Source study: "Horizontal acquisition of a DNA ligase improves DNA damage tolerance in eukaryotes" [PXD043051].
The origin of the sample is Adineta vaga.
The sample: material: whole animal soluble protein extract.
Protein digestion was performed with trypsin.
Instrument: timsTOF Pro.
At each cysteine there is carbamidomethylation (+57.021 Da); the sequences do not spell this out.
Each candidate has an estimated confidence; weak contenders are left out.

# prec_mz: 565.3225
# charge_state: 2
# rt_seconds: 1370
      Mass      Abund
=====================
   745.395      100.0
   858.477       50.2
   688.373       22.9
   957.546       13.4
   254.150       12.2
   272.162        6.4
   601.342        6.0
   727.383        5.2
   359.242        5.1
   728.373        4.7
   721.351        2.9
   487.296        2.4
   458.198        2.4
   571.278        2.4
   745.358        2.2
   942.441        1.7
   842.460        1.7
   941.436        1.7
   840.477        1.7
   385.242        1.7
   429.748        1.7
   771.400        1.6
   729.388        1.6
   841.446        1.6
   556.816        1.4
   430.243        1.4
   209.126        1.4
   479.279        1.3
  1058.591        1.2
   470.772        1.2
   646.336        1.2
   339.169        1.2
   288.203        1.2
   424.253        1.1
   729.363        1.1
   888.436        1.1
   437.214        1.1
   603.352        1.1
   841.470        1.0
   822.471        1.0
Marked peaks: 288.203 = y2 +IR; 359.242 = y3 +A; 487.296 = y4 +Q; 601.342 = y5 +N; 688.373 = y6 +S; 745.395 = y7 +G; 858.477 = y8 +I; 429.748 = y8++; 957.546 = y9 +V; 479.279 = y9++; 1058.591 = y10 +T; 272.162 = b3 +ATV; 385.242 = b4 +I; 771.400 = b8; 727.383 = y7-H2O; 728.373 = y7-NH3; 840.477 = y8-H2O; 841.446 = y8-NH3; 470.772 = y9-NH3++; 254.150 = b3-H2O; 424.253 = b5-H2O
ID: ATVIGSNQAIR - very strong
PTMs: none
Formula: C47H84N16O16
Monoisotopic mass: 1128.6251 Da
Error: +4.7 ppm
Bonds covered: 9 of 10
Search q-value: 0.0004
Precursor neutral mass: 1128.630 Da
Order not shown by the fragments: I10-R11